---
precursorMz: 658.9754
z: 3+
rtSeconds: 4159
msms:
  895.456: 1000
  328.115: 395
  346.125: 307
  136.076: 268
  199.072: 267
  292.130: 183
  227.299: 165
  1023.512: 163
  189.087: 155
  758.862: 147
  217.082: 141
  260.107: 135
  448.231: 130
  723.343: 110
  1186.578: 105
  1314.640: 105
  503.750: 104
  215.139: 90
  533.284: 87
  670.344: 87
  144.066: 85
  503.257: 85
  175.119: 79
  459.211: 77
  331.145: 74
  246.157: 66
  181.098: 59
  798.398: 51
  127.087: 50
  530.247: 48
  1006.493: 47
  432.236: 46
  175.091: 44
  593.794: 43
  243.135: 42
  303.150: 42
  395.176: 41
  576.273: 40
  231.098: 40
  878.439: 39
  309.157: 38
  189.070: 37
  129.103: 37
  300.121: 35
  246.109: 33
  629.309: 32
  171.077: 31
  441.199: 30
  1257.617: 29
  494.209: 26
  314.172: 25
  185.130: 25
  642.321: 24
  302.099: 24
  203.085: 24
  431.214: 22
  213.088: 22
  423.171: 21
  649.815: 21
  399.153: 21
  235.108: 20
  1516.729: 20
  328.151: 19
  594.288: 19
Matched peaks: y7+ = 895.46, b3-H2O+ = 328.12, b3+ = 346.13, Y immonium = 136.08, b2-H2O+ = 199.07, internal YQ = 292.13, y8+ = 1023.51, a2+ = 189.09, y13++ = 758.86, b2+ = 217.08, internal AMG = 260.11, y7++ = 448.23, y12++ = 723.34, y9+ = 1186.58, y11+ = 1314.64, y8-NH3++ = 503.75, internal EI-CO = 215.14, y4+ = 533.28, y5+ = 670.34, y8-H2O++ = 503.26, y1+ = 175.12, b4+ = 459.21, internal AMGA = 331.15, y2+ = 246.16, y6+ = 798.40, b5+ = 530.25, y8-NH3+ = 1006.49, y3+ = 432.24, internal AM-CO = 175.09, y9++ = 593.79, internal EI = 243.14, internal TE = 231.10, internal MG = 189.07, y10++ = 629.31, b4-H2O+ = 441.20, y10+ = 1257.62, internal EIA = 314.17, internal IA = 185.13, internal AM = 203.09, a4+ = 431.21, internal TE-H2O = 213.09, internal MGAY = 423.17, internal AY = 235.11, y13+ = 1516.73
Peptide call: DTEIAMGAYQPQHTWAR
Reliability: almost certain
Alternatives: none close
Precursor error: -0.5 ppm; Intensity explained: 86%; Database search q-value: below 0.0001; Neutral mass: 1973.904 Da

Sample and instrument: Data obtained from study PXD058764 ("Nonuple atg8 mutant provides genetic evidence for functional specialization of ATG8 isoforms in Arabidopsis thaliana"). Species: Arabidopsis thaliana. The sample: strain: Col-0; material: seedlings, 7-day-old; extract: streptavidin pull-down of biotinylated proteins, on-bead trypsin digest. The proteins underwent trypsin digestion. The instrument was Orbitrap Exploris 480, and the fragmentation method was HCD.